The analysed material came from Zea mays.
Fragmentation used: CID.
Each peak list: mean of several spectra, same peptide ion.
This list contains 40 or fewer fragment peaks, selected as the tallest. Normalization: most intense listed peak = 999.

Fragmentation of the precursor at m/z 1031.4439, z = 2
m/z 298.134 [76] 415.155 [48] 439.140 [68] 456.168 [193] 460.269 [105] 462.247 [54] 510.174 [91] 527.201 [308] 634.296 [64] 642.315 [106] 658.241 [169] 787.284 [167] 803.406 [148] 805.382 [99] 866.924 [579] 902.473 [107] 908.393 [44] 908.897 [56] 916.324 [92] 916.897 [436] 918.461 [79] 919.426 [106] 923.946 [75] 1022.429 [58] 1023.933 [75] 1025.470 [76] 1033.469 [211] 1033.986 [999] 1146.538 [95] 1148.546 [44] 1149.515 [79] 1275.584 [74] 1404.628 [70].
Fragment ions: 298.134 is internal-PEA, 439.140 is b4-17, 456.168 is b4, 460.269 is y4, 510.174 is b5-17, 527.201 is b5, 658.241 is b6, 787.284 is b7, 803.406 is y7, 902.473 is y8, 908.393 is y16-17^2, 908.897 is y16-17^2+i, 916.324 is b8, 916.897 is y16^2, 1022.429 is prec-18^2, 1146.538 is y10, 1275.584 is y11, 1404.628 is y12
Peptide matches: {"DNPEAMEEDEVDDIAEIK": 0.99}
Mods: none | Elemental formula: C84H132N20O38S | Order not fixed by the main ion series: D1-N2, P3-E4, D9-E10, D12-I14, A15-K18